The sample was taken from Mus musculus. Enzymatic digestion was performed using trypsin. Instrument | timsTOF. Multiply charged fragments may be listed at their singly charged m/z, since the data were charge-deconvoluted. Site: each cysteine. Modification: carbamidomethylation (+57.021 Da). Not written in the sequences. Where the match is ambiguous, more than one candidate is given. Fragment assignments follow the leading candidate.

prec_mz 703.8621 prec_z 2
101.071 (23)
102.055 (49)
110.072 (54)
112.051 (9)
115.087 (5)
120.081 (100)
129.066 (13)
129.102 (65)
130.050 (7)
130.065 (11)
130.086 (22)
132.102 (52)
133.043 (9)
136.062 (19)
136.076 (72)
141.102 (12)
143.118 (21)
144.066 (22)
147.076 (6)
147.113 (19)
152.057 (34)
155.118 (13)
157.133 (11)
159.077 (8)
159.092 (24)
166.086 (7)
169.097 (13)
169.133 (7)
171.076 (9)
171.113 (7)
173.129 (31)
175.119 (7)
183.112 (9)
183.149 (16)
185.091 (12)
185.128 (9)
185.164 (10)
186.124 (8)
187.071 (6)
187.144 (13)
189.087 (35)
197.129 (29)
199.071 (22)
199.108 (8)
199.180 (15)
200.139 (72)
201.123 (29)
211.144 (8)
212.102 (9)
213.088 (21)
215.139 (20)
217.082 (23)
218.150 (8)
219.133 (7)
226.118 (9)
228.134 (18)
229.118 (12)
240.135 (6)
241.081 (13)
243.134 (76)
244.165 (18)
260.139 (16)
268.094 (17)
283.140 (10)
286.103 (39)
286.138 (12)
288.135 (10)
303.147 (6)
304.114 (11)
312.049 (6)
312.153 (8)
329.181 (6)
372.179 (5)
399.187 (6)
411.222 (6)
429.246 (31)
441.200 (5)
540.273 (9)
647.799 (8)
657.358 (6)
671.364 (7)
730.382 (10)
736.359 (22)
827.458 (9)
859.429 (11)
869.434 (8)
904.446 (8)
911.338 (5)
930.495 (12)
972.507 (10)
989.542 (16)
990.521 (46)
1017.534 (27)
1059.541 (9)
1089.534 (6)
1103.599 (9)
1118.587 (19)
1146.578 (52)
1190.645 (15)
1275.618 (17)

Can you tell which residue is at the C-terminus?
That is leucine or isoleucine (L/I).

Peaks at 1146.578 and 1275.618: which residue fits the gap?
The residue matching the gap of 129.040 is glutamate (E), residue mass 129.043.

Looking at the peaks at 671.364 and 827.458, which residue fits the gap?
For a gap of 156.094, the match is arginine (R), with residue mass 156.101.

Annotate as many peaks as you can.
132.102 -> y1, 671.364 -> y6, 827.458 -> y7, 990.521 -> y8, 1103.599 -> y9, 1190.645 -> y10, 217.082 -> b2, 304.114 -> b3, 736.359 -> b6, 904.446 -> b8, 1017.534 -> b9, 1146.578 -> b10, 1275.618 -> b11, 243.134 -> y2-H2O, 372.179 -> y3-H2O, 972.507 -> y8-H2O, 199.071 -> b2-H2O, 286.103 -> b3-H2O, 399.187 -> b4-H2O, 189.087 -> a2, 989.542 -> a9, 1118.587 -> a10, 411.222 -> internal PALE, 102.055 -> immonium E, 136.076 -> immonium Y

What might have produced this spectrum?
DTSLYRPALEEL [99%]

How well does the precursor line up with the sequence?
+0.5 ppm, based on a calculated m/z of 703.8617.